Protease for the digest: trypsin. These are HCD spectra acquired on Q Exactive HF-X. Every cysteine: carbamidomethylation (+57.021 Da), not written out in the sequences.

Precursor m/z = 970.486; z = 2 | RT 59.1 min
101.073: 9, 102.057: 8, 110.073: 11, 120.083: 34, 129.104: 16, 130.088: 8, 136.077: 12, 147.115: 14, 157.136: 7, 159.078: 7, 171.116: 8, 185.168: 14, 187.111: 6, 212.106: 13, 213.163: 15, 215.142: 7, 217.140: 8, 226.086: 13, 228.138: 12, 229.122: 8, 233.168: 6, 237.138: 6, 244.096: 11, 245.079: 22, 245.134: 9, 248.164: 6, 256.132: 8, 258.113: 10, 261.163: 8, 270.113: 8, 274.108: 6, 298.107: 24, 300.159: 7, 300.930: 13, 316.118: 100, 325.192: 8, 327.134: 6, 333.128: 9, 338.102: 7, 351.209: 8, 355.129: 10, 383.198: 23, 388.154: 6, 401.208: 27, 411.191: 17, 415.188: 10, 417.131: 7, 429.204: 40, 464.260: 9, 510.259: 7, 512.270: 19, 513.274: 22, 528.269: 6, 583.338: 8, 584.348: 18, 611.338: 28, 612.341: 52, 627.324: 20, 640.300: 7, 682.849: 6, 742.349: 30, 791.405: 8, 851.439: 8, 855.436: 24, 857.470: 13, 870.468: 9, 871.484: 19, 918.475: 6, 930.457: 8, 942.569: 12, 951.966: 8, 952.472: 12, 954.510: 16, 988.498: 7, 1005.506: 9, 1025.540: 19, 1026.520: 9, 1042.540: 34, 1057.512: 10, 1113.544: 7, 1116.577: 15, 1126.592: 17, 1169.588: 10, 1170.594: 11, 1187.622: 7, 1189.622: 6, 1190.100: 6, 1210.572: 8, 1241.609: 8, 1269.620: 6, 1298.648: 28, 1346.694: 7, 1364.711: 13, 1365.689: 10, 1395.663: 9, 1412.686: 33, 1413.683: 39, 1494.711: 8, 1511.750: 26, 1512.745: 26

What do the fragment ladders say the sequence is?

The precursor at m/z 970.486, charge 2+, has a neutral mass of 1938.957 Da.

y ions: C-terminus first, starting mass water plus a proton (19.018):
y1 147.115: +128.097 = K
y3 351.209: +204.094 = a gap (could be F + G, in either order)
y5 627.324: +276.115 = a gap (could be E + F, in either order)
y6 742.349: +115.025 = D
y7 855.436: +113.087 = L/I
y8 954.510: +99.074 = V
y9 1025.540: +71.030 = A
y10 1126.592: +101.052 = T
y11 1241.609: +115.017 = D
y12 1298.648: +57.039 = G
y13 1412.686: +114.038 = N
y14 1511.750: +99.064 = V
Remaining mass between the last y ion and MH+: 428.21 = residues left unassigned

Start at 1.007 (a proton) and follow the b series from the N-terminus:
b2 245.079: +244.072 = a gap (could be D + E, or M(+15.99) + P, in either order)
b3 316.118: +71.039 = A
b4 429.204: +113.086 = L/I
b5 528.269: +99.065 = V

From these steps alone: [244.072 Da]ALVNGDTAVLD[276.115 Da][204.094 Da]K. Leu and Ile weigh the same, so both are written L.

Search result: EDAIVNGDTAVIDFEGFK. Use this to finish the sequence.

- ED: calculated 244.070, observed 244.072
- FE: calculated 276.111, observed 276.115
- GF: calculated 204.090, observed 204.094
The whole peptide comes to 1938.921 Da, against 1938.957 measured.

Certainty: 99%
Annotation:
* 102.06 = a1
* 120.08 = imm(F)
* 129.10 = y1-H2O
* 130.09 = y1-NH3
* 147.12 = y1
* 245.08 = b2
* 274.11 = int GDT
* 298.11 = b3-H2O
* 300.16 = int DAI
* 316.12 = b3
* 351.21 = y3
* 388.15 = int NGDT
* 401.21 = a4
* 411.19 = b4-H2O
* 429.20 = b4
* 510.26 = b5-H2O
* 513.27 = y9^2+
* 528.27 = b5
* 627.32 = y5
* 742.35 = y6
* 855.44 = y7
* 954.51 = y8
* 1025.54 = y9
* 1126.59 = y10
* 1241.61 = y11
* 1298.65 = y12
* 1395.66 = y13-NH3
* 1412.69 = y13
* 1413.68 = y13 M+1
* 1494.71 = y14-NH3
* 1511.75 = y14
* 1512.75 = y14 M+1